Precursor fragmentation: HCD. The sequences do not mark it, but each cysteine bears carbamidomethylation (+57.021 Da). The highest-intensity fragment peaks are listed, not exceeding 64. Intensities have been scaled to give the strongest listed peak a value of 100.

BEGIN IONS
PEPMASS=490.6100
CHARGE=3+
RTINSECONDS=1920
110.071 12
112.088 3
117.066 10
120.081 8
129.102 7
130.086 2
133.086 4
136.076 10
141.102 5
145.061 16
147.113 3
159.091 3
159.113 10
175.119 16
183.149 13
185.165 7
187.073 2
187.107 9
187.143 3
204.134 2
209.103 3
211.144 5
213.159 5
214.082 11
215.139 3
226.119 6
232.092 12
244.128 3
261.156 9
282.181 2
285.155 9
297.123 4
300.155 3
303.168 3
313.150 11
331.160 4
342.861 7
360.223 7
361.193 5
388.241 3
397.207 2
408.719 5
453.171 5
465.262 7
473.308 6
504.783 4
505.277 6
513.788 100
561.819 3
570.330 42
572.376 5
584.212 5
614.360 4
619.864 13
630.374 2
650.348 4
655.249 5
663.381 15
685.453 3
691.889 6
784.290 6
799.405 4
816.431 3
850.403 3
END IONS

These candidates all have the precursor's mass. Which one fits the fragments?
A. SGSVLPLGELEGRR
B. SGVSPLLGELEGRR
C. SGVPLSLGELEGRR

Option A: SGSVLPLGELEGRR. The b and y ion matches total 14 for A, 12 for B and 10 for C.

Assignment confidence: 0.90
Matched peaks: 513.788 y9^2, 570.330 y10^2, 175.119 y1, 145.061 b2, 663.381 y12^2, 619.864 y11^2, 183.149 int(LP-CO), 232.092 b3, 214.082 b3-H2O, 313.150 b4-H2O, 159.113 int(SV-CO), 117.066 a2, 187.107 int(SV), 465.262 y8^2, 185.165 int(VL-CO), 505.277 y9-NH3^2, 691.889 y13^2, 226.119 int(GSV-H2O), 408.719 y7^2, 211.144 int(LP), 213.159 int(VL), 504.783 y9-H2O^2, 799.405 y7-NH3, 331.160 b4, 816.431 y7, 561.819 y10-NH3^2, 388.241 y3, 244.128 int(GSV), 303.168 a4, 112.088 Imm-R-NH3, 300.155 int(LGE), 187.073 int(GE), 397.207 int(PLGE), 630.374 y5